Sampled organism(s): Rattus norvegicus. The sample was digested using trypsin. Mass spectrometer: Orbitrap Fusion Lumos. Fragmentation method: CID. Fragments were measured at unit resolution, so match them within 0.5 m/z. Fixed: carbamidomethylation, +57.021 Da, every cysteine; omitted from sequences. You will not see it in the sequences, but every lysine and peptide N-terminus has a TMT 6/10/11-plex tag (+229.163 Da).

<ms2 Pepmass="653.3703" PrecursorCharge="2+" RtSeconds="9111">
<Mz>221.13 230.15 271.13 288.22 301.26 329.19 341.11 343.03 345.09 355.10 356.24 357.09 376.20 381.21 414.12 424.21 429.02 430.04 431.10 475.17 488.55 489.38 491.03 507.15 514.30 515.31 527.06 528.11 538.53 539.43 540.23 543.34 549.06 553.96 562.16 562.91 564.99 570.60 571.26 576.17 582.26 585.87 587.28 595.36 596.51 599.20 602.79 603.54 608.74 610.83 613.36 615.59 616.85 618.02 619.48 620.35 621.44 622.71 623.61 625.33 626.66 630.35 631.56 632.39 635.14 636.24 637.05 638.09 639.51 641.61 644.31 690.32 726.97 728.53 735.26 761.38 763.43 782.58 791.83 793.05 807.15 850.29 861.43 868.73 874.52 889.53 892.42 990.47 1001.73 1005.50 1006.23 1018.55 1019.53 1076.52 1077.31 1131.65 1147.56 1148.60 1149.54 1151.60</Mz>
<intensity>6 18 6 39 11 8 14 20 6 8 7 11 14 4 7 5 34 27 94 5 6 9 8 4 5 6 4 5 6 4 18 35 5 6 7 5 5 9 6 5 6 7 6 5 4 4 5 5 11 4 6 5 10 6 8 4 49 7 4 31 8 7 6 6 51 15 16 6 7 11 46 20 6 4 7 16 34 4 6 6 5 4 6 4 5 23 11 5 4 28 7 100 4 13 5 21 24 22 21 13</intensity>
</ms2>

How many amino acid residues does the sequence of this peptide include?
It has 9 residues.

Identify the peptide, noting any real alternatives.
1. ALEFAQELR [high]

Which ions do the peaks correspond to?
288.22 y2 | 763.43 y6 | 892.42 y7 | 1005.50 y8 | 301.26 b1 | 543.34 b3 | 690.32 b4 | 761.38 b5 | 889.53 b6 | 1018.55 b7 | 1131.65 b8 | 874.52 y7-H2O | 515.31 a3 | 644.31 parent-H2O++ | 1019.53 b7 iso1

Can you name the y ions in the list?
y2, y6, y7 and y8.

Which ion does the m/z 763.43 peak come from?
The ion y6 accounts for m/z 763.43: the last 6 residues (FAQELR), charge 1+.

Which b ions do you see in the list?
b1, b3, b4, b5, b6, b7 and b8.

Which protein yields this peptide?
Urocanate hydratase (Uroc1, D3ZIC2), residues 61 to 69.